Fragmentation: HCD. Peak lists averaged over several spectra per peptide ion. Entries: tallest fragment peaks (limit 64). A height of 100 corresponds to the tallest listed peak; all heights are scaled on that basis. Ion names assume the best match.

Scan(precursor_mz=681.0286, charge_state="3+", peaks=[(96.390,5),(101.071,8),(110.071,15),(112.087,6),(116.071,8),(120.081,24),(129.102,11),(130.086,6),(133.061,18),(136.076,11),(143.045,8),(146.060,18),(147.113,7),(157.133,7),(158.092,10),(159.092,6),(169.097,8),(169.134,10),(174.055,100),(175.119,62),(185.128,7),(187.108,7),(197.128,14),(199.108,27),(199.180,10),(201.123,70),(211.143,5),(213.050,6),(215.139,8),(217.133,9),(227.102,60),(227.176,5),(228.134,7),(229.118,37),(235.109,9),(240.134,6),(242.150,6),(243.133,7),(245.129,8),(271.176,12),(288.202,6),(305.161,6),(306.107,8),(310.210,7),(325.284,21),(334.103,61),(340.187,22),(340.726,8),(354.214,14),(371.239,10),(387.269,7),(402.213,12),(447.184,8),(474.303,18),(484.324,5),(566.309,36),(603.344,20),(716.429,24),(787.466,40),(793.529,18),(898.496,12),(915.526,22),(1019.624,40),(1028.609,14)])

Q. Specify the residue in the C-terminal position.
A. Arginine, symbol R.

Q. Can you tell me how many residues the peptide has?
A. 17 amino acid residues.

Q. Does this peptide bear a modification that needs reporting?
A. No modifications to list.

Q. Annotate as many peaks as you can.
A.
101.071 immonium Q
112.087 immonium R-NH3
158.092 y1-NH3
159.092 immonium W
175.119 y1
271.176 y2-NH3
288.202 y2
340.187 PIE internal
387.269 y3
474.303 y4
603.344 y5
716.429 y6
787.466 y7
898.496 y8-NH3
915.526 y8
1028.609 y9

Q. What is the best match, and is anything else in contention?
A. DPIETRDWLQAIESVIR
ID confidence: 0.98

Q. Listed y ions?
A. y1, y2, y3, y4, y5, y6, y7, y8 and y9.

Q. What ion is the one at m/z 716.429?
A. m/z 716.429 is assigned as y6, that is, the last 6 residues (IESVIR), charge 1+.